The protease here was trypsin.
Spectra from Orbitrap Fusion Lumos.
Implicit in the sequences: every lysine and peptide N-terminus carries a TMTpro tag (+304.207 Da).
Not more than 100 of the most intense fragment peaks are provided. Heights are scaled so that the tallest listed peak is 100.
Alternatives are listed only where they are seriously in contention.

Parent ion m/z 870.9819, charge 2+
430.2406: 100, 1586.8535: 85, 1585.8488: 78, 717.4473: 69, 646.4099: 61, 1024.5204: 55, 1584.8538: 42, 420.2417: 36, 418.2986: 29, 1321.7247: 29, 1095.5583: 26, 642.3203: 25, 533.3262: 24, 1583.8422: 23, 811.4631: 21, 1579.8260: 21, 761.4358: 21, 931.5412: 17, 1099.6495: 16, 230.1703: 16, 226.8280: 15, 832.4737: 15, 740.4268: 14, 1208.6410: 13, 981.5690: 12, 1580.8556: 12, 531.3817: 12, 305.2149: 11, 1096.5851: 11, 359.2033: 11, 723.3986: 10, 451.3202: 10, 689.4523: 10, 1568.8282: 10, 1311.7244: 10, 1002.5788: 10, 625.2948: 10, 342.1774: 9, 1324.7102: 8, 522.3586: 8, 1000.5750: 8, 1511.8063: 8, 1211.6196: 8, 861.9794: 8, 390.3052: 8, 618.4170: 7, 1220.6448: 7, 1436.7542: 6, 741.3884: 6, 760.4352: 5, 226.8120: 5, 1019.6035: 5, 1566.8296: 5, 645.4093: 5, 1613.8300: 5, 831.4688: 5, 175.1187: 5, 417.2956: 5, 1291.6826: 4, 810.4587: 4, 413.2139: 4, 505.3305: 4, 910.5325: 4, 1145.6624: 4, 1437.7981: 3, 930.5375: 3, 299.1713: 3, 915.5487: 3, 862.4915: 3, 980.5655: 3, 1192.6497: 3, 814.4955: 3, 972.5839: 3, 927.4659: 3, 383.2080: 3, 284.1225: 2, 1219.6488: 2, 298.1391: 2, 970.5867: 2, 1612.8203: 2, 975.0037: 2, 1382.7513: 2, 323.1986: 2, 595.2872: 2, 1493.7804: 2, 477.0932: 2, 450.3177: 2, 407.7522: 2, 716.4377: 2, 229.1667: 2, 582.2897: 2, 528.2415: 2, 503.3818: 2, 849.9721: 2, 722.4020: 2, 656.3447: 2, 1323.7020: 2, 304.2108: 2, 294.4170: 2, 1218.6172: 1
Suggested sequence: DLLAPWVPDAPSR
Reliability: firm, 99%
Modifications: only the fixed ones
Chemical formula: C74[13C]7H126N18[15N]2O22
Theoretical neutral mass: 1739.9531 Da
Precursor error: -2.2 ppm
Intensity explained: 47%
Observed mass: 1739.949 Da
Order not fixed by the main ion series: P8-D9, P11-S12
Marked peaks: y1 175.12 | PDA internal 284.12 | intact tag 305.21 | y3-17 342.18 | y3 359.20 | PWV internal 383.21 | y4-17 413.21 | b1 420.24 | y4 430.24 | a2 505.33 | y5-17 528.24 | b2 533.33 | PWVPD internal 595.29 | a3 618.42 | y6-17 625.29 | y6 642.32 | b3 646.41 | a4 689.45 | b4 717.45 | y7 741.39 | b5 814.50 | parent-18^2+ 861.98 | y8 927.47 | a6 972.58 | b6 1000.58 | y9 1024.52 | y10 1095.56 | b7 1099.65 | y11 1208.64 | b9 1311.72 | y12 1321.72 | b10 1382.75